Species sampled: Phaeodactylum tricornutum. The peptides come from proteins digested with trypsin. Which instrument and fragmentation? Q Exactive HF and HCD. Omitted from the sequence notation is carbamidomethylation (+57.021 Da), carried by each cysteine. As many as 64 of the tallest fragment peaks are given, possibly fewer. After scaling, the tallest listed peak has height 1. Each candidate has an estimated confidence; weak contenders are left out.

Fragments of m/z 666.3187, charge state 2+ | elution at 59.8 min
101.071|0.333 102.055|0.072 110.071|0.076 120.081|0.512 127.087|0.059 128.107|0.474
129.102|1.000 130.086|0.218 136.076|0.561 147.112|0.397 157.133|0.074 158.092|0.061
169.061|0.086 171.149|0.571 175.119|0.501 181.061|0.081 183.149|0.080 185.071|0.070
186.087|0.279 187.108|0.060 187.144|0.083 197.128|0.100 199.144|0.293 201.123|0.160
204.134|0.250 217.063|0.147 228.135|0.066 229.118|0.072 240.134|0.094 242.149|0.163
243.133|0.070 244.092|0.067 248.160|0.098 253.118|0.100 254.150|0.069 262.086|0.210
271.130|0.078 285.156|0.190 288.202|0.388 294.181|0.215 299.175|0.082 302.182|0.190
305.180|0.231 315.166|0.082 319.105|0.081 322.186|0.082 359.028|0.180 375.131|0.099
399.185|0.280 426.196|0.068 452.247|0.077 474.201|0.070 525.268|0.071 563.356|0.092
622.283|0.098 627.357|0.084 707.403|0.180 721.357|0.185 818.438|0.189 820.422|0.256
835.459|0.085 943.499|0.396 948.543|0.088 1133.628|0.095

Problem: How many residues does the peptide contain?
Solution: 12 residues in total.

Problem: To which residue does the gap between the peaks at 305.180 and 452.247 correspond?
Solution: Between the peaks lies a gap of 147.067, matching phenylalanine (F), for which the residue mass is 147.068.

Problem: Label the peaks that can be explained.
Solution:
  129.102 y1-H2O
  136.076 immonium Y
  120.081 immonium F
  147.112 y1
  204.134 y2
  305.180 y3
  130.086 y1-NH3
  262.086 b2
  319.105 b3
  452.247 y4
  187.108 y2-NH3

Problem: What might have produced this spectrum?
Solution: M(+15.99)NGAYDVLFTGK
Confidence in the match: 0.99

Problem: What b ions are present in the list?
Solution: b2 and b3.